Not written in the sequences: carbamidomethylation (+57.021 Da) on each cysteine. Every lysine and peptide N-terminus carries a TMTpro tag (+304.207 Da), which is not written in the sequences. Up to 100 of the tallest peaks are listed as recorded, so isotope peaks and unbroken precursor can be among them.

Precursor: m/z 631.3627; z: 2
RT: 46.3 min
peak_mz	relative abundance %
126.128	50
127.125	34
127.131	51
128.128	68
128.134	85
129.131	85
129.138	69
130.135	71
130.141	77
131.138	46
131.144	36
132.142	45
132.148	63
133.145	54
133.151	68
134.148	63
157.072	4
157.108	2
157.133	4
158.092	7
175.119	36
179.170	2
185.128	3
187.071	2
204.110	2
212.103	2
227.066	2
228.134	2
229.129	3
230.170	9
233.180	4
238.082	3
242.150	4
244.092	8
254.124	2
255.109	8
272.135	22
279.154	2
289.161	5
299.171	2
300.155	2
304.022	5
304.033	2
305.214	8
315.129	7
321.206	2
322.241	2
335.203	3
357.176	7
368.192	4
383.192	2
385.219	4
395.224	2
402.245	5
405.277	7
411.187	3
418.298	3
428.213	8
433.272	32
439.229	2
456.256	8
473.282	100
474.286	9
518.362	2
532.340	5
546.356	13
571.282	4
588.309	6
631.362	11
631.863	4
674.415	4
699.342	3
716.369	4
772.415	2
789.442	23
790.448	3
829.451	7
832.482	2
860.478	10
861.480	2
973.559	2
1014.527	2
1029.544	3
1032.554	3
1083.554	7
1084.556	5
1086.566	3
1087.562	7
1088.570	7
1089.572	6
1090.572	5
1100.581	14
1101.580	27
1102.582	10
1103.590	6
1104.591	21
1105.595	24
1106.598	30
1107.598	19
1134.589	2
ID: QIQDAINR, 99%
Modifications: only the fixed ones | Chemical formula: C47[13C]7H93N15[15N]2O17 | Calculated mass: 1260.7111 Da | Explained intensity: 83% | Backbone bonds with an ion: 7 of 7 | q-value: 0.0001 | From protein: ATP synthase peripheral stalk subunit b, mitochondrial (Atp5pb, P19511) | Location: 145-152 | Organism: Rattus norvegicus | Observed mass: 1260.711 Da | Residues the ladder does not order: none
Annotation: 175.119 is y1 +R, 289.161 is y2 +N, 402.245 is y3 +I, 473.282 is y4 +A, 588.309 is y5 +D, 716.369 is y6 +Q, 829.451 is y7 +I, 433.272 is b1 +Q, 546.356 is b2 +I, 674.415 is b3 +Q, 789.442 is b4 +D, 860.478 is b5 +A, 973.559 is b6 +I, 157.108 is y1-H2O, 158.092 is y1-NH3, 272.135 is y2-NH3, 385.219 is y3-NH3, 456.256 is y4-NH3, 571.282 is y5-NH3, 699.342 is y6-NH3, 772.415 is b4-NH3, 405.277 is a1, 518.362 is a2, 832.482 is a5, 631.362 is prec(2+), 157.133 is internal AI-CO, 185.128 is internal AI, 187.071 is internal DA, 228.134 is internal IN, 242.150 is internal IQ, 244.092 is internal QD, 299.171 is internal AIN, 300.155 is internal DAI, 315.129 is internal QDA, 357.176 is internal IQD, 428.213 is internal IQDA, 305.214 is whole tag, 126.128 is tag reporter, 127.125 is tag reporter, 127.131 is tag reporter, 128.128 is tag reporter, 128.134 is tag reporter, 129.131 is tag reporter, 129.138 is tag reporter, 130.135 is tag reporter, 130.141 is tag reporter, 131.138 is tag reporter, 131.144 is tag reporter, 132.142 is tag reporter, 132.148 is tag reporter, 133.145 is tag reporter, 133.151 is tag reporter, 134.148 is tag reporter, 474.286 is y4 iso1, 631.863 is prec(2+) iso1, 790.448 is b4 iso1, 861.480 is b5 iso1

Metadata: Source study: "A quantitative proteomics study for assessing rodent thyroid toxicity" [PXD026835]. The sample derives from Rattus norvegicus. Sample conditions: strain: Wistar (RjHan:WI), male; material: liver; fraction: 2. Proteolysis: trypsin. The spectra come from Q Exactive HF, and fragmentation was by HCD.